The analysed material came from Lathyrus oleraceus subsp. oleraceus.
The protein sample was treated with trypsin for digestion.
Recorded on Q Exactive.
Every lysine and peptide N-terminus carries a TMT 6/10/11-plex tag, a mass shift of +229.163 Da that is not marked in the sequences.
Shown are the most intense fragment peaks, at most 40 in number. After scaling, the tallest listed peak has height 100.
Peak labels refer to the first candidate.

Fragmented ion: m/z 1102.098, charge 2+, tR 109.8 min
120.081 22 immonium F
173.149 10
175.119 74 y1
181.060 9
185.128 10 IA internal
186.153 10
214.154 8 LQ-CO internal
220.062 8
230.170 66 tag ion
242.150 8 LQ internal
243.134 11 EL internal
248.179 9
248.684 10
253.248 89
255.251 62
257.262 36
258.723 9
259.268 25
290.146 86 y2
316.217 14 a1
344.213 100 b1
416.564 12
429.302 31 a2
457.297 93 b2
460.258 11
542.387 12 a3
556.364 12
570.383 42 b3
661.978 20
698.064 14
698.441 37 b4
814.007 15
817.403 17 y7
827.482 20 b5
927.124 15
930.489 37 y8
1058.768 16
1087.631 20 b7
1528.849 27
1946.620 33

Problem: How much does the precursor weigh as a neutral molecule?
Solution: By the relation M = (m/z − 1.00728) × 2, M is 2202.181 Da.

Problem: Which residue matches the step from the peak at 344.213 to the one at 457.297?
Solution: Difference 113.084, in line with leucine or isoleucine (L/I) (residue mass 113.084).

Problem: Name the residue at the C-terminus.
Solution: Arginine [R].

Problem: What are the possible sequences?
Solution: NLLQELFADIALEVDDR
P(correct): 99%

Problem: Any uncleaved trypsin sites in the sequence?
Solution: No missed cleavages.